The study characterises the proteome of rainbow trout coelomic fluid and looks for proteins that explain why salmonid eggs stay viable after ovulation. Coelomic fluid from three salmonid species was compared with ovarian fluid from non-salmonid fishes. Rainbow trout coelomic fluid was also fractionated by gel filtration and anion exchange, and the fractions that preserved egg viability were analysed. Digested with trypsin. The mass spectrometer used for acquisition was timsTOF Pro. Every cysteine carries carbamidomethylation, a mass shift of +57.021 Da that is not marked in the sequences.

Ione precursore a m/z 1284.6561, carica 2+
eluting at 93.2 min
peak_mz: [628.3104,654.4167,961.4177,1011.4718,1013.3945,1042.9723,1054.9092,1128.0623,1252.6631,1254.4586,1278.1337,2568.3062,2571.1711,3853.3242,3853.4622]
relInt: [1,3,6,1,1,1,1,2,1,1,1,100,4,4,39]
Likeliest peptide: ISIGGLLPDSGVTLGLNPPLDGCM[Oxidation]R - tentative
Neutral mass: 2567.298 Da
Explained peaks:
| m/z | ion |
|---|---|
| 961.42 | y8 |
| 1128.06 | y22^2 |
| 654.42 | b7 |
| 1011.47 | y9-CH4SO |
| 1252.66 | p-CH4SO^2 |
| 2568.31 | p |